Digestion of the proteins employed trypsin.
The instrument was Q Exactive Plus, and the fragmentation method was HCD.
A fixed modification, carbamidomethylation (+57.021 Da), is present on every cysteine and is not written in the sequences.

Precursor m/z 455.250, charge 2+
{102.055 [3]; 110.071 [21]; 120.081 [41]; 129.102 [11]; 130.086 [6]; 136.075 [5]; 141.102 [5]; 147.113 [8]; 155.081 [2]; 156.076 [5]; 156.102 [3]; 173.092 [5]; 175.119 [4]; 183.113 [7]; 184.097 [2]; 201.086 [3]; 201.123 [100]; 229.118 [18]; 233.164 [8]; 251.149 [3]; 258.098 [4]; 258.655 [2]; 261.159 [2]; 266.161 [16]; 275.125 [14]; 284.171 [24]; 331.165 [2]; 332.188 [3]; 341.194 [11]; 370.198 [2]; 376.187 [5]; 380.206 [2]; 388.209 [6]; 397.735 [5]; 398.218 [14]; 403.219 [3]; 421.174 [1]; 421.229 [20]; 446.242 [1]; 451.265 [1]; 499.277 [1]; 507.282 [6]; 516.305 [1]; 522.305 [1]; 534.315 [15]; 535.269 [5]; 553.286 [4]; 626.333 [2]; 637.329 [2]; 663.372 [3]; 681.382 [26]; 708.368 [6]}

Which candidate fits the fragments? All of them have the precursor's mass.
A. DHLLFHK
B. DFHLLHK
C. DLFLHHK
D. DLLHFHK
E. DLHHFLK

Choose C, DLFLHHK.

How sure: 0.99
Peak labels:
m/z 110.07: imm H
m/z 120.08: imm F
m/z 129.10: y1-H2O
m/z 130.09: y1-NH3
m/z 147.11: y1
m/z 201.12: a2
m/z 229.12: b2
m/z 233.16: int. LF-CO
m/z 251.15: int. LH
m/z 261.16: int. LF
m/z 266.16: y2-H2O
m/z 275.13: int. HH
m/z 284.17: y2
m/z 341.19: y5++
m/z 376.19: b3
m/z 388.21: int. LHH
m/z 397.74: y6++
m/z 398.22: int. FLH
m/z 403.22: y3-H2O
m/z 421.23: y3
m/z 446.24: parent-H2O++
m/z 516.31: y4-H2O
m/z 534.32: y4
m/z 626.33: b5
m/z 681.38: y5